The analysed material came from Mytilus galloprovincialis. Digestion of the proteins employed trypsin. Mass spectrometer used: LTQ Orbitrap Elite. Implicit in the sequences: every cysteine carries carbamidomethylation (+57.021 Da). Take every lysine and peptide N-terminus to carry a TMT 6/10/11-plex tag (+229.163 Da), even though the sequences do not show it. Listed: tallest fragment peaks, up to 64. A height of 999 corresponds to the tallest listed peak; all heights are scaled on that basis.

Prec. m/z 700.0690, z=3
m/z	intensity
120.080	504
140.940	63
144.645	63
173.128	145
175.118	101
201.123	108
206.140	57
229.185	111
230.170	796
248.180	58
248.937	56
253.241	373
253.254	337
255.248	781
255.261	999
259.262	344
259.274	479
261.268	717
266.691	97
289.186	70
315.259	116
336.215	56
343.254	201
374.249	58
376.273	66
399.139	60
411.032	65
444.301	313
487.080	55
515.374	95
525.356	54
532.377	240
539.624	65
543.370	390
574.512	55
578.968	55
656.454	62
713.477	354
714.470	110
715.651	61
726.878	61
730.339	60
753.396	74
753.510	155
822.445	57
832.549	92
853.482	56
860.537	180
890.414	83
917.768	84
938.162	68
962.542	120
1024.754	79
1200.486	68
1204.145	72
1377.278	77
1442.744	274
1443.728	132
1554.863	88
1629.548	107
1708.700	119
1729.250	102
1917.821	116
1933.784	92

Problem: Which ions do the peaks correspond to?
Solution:
175.118	y1
532.377	y2
266.691	y2++
962.542	y6
1442.744	y10
343.254	b1
444.301	b2
543.370	b3
656.454	b4
713.477	b5
860.537	b6
525.356	b3-H2O
315.259	a1
515.374	a3
832.549	a6
120.080	imm. F
230.170	intact tag

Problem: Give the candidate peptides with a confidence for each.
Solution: LTVIGFFESVEDKR
Chance of being right: 99%

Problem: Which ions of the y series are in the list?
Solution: y1, y2, y6 and y10.